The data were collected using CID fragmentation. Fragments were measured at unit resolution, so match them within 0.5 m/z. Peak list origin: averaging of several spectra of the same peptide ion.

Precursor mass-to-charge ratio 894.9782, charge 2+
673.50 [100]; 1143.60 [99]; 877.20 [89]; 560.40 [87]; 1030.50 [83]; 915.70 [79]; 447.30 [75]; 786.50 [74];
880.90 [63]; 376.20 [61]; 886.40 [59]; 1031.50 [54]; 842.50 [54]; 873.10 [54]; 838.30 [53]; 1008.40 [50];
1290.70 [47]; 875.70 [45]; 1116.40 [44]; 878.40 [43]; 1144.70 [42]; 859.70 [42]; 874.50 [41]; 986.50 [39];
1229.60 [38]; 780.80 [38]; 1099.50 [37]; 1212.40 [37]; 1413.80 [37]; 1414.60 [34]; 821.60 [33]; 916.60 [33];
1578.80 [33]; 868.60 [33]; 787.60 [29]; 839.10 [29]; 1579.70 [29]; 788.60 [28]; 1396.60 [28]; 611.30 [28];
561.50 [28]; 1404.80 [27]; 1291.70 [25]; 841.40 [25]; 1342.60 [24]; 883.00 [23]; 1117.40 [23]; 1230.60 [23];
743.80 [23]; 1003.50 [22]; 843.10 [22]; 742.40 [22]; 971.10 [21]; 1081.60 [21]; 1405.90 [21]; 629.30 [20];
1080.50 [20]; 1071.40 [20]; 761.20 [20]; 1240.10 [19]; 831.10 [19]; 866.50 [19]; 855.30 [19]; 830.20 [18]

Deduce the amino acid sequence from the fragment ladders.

A neutral mass of 1787.942 Da follows from the precursor at m/z 894.9782 with charge 2+.

y ladder as read from the C-terminus, with water plus a proton (19.018) as the base:
y? 376.20: +357.18 = a gap, left open
y? 447.30: +71.10 = A
y? 560.40: +113.10 = L/I
y? 673.50: +113.10 = L/I
y? 786.50: +113.00 = L/I
y? 915.70: +129.20 = E
y? 1030.50: +114.80 = D
y? 1143.60: +113.10 = L/I
y? 1290.70: +147.10 = F
y? 1404.80: +114.10 = N
y? 1578.80: +174.00 = a gap that may be A + C, or S + S (this step gives no order)
Spacing between the final y ion and MH+: 210.15 = a gap that may be L/I + P (this step gives no order)

For the b series, read from the N-terminus and start from a proton (1.007):
b? 874.50: +873.49 = a gap, left open
b? 1003.50: +129.00 = E
b? 1116.40: +112.90 = L/I
b? 1229.60: +113.20 = L/I
b? 1342.60: +113.00 = L/I
b? 1413.80: +71.20 = A
Going from the last b ion to the whole peptide (MH+ minus water): 357.14 = a gap, left open

Partial sequence: (210.15 Da)(174.00 Da)NFLDELLLA(357.18 Da). Read L as L or I.

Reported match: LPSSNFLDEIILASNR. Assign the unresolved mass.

210.15 Da is LP, whose residues add up to 210.137.
174.00 Da is SS, whose residues add up to 174.064.
357.18 Da is SNR, whose residues add up to 357.176.
Calculated mass 1787.942 Da; observed 1787.942 Da.

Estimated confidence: 0.99
Assignments: 376.20 y3 | 447.30 y4 | 560.40 y5 | 673.50 y6 | 786.50 y7 | 915.70 y8 | 1030.50 y9 | 1143.60 y10 | 1290.70 y11 | 1404.80 y12 | 1578.80 y14 | 838.30 y15²⁺ | 874.50 b8 | 1003.50 b9 | 1116.40 b10 | 1229.60 b11 | 1342.60 b12 | 1413.80 b13 | 629.30 b6-NH3 | 742.40 b7-NH3 | 1396.60 b13-NH3 | 886.40 p-H2O²⁺ | 561.50 y5 iso1 | 787.60 y7 iso1 | 916.60 y8 iso1 | 1031.50 y9 iso1 | 1117.40 b10 iso1 | 1144.70 y10 iso1 | 1230.60 b11 iso1 | 1291.70 y11 iso1 | 1405.90 y12 iso1 | 1579.70 y14 iso1